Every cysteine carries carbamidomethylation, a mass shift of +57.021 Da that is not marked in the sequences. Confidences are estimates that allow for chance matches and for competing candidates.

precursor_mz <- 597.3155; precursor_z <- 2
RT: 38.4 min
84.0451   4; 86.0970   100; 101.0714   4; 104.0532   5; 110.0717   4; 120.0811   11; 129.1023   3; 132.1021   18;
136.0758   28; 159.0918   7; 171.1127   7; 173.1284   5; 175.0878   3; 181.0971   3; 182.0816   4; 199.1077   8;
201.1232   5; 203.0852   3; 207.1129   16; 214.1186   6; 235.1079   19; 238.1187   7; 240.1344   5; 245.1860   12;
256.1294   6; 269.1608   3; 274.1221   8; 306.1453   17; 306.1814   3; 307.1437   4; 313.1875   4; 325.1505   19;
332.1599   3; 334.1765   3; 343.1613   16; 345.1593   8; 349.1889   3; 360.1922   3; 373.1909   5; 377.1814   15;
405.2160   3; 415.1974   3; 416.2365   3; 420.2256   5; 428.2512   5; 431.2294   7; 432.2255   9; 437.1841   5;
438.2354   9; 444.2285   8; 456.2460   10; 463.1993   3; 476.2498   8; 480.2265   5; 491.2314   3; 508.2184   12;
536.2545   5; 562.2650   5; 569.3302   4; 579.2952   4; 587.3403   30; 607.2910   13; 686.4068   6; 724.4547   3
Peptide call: YAAAMVPTGSLL
Assignment confidence: confident, 99%
Modified residues: none
Calculated mass: 1192.6162 Da
Bond coverage: 7 of 11
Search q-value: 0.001
Order taken from the database: Y1-A2, P7-S10
Annotation:
86.10,imm(L/I)
104.05,imm(M)
132.10,y(1)
136.08,imm(Y)
171.11,int PT-CO
173.13,int SL-CO
181.10,int PT-H2O
199.11,int PT
201.12,int SL
203.09,int AM
207.11,a(2)
214.12,int AAA
235.11,b(2)
238.12,int PTG-H2O
245.19,y(2)
256.13,int PTG
274.12,int AAM
306.15,b(3)
343.16,int PTGS
345.16,int AAAM
349.19,a(4)
373.19,int AAMV
377.18,b(4)
456.25,int PTGSL
480.23,a(5)
508.22,b(5)
569.33,y(6)-H2O
579.30,a(6)
587.34,y(6)
607.29,b(6)
686.41,y(7)

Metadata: Digested with trypsin. The instrument in this experiment was Q Exactive; ions were fragmented by HCD.